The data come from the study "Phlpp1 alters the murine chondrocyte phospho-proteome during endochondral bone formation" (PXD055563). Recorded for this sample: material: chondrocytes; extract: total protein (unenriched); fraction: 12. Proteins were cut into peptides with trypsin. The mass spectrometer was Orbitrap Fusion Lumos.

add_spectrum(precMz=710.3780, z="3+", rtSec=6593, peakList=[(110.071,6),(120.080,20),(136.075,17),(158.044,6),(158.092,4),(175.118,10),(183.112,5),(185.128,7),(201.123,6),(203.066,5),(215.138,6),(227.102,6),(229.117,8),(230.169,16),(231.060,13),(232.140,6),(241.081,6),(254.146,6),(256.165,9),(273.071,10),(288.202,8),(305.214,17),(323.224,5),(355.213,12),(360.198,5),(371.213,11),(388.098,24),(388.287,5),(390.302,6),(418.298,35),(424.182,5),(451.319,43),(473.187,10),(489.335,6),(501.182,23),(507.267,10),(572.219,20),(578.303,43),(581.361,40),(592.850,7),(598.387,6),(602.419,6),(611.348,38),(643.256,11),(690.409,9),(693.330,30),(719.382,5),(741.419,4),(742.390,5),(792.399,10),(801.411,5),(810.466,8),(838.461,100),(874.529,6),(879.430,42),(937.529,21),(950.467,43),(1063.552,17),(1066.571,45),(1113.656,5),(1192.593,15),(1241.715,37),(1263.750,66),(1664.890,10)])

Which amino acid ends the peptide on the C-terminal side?
The residue is arginine (R).

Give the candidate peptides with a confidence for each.
#1 [+304.2071]-LYQEVEIASVDAFQGR | almost certain, 99%

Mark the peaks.
mz,ion
175.118,y1
232.140,y2
360.198,y3
507.267,y4
578.303,y5
693.330,y6
792.399,y7
879.430,y8
950.467,y9
1063.552,y10
1192.593,y11
418.298,b1
581.361,b2
838.461,b4
937.529,b5
1066.571,b6
158.092,y1-NH3
390.302,a1
810.466,a4
185.128,IA internal
201.123,EV-CO internal
229.117,EV internal
120.080,Imm-F
136.075,Imm-Y
305.214,tag ion

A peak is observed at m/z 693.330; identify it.
m/z: 693.330 | Ion: y6 | Description: the last 6 residues (DAFQGR), charge 1+

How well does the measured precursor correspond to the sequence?
Calculated m/z: 710.3781; error: -0.2 ppm.